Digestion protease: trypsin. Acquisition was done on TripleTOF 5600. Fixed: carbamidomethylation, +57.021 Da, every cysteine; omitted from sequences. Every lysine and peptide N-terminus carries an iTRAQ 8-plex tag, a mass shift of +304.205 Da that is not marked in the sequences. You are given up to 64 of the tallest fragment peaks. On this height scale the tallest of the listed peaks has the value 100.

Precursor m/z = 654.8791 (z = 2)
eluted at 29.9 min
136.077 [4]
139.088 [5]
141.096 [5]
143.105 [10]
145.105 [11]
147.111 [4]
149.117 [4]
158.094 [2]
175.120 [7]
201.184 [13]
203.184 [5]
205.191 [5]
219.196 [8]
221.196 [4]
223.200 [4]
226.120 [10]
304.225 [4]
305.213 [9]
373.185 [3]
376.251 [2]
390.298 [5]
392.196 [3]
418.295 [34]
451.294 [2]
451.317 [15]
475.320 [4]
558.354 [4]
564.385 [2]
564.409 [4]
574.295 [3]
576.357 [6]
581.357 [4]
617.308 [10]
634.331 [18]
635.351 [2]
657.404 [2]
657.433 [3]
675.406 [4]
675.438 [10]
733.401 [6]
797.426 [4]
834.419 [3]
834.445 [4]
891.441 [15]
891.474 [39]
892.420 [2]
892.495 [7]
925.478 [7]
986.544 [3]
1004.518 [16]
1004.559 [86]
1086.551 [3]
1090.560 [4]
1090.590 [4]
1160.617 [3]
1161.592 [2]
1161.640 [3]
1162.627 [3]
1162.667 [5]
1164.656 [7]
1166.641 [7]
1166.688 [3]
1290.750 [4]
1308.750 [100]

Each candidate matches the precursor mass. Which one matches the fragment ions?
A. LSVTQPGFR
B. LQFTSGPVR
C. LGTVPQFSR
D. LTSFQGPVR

Candidate C. b and y ions matched: 3 for A, 3 for B, 9 for C and 3 for D.

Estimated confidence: 0.99
Annotation:
y8	891.474
b1	418.295
y5	634.331
y5-NH3	617.308
b4	675.438
intact tag	305.213
y1	175.120
b3	576.357
y6	733.401
a1	390.298
b3-H2O	558.354
y7	834.445
b2	475.320
y3-NH3	392.196
internal-PQF	373.185
b4-H2O	657.433
y1-NH3	158.094